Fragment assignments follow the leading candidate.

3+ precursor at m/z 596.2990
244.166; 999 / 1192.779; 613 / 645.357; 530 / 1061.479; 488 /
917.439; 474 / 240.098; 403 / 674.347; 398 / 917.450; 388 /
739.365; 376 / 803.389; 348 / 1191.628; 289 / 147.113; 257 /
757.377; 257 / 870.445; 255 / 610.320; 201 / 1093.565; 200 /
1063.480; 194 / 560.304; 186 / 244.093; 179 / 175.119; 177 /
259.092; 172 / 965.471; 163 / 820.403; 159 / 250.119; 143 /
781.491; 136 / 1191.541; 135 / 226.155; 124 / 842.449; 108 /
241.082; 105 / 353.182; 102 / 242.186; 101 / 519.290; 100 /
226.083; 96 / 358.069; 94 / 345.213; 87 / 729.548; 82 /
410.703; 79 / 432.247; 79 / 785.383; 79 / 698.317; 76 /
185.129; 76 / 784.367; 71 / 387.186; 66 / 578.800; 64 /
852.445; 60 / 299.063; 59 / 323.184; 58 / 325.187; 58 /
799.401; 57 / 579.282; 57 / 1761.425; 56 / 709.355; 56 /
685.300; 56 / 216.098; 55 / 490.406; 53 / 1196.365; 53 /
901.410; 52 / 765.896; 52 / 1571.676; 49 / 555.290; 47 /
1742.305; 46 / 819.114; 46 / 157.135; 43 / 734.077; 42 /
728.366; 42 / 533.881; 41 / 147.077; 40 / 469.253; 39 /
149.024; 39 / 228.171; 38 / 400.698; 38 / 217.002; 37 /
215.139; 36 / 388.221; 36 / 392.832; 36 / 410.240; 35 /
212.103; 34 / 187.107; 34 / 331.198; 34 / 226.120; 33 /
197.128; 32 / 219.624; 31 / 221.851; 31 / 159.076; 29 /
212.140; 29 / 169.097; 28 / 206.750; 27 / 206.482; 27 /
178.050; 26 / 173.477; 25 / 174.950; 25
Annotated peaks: 147.11: y1 +K | 244.17: y2 +P | 345.21: y3 +T | 432.25: y4 +S | 560.30: y5 +Q | 674.35: y6 +N | 803.39: y7 +E | 917.44: y8 +N | 757.38: b6 | 226.16: y2-H2O | 785.38: y7-H2O | 240.10: b2-H2O | 241.08: b2-NH3 | 353.18: b3-H2O | 610.32: b5-H2O | 739.37: b6-H2O | 852.45: b7-H2O | 216.10: int(QS) | 226.08: int(NE-H2O) | 242.19: int(LK) | 244.09: int(NE) | 259.09: int(EE) | 387.19: int(KEE)
Candidate sequences:
1) EQLKEELNENQSTPK: near certain
Monoisotopic mass: 1785.8745 Da | Precursor error: +0.4 ppm | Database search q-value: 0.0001 | Observed mass: 1785.875 Da | Residues the ladder does not order: E1-E6

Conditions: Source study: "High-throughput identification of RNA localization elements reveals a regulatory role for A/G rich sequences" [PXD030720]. The biological material was derived from Mus musculus. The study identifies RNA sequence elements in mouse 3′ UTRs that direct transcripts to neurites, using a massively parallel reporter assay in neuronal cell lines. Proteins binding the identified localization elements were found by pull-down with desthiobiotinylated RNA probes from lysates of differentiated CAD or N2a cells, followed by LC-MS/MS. The sample: material: RNA pull-down eluate from differentiated neuronal cell lysate; extract: desthiobiotinylated RNA affinity purification. Digested with trypsin. Measurements were performed with Q Exactive HF as the instrument. Multiply charged fragments may be listed at their singly charged m/z, since the data were charge-deconvoluted.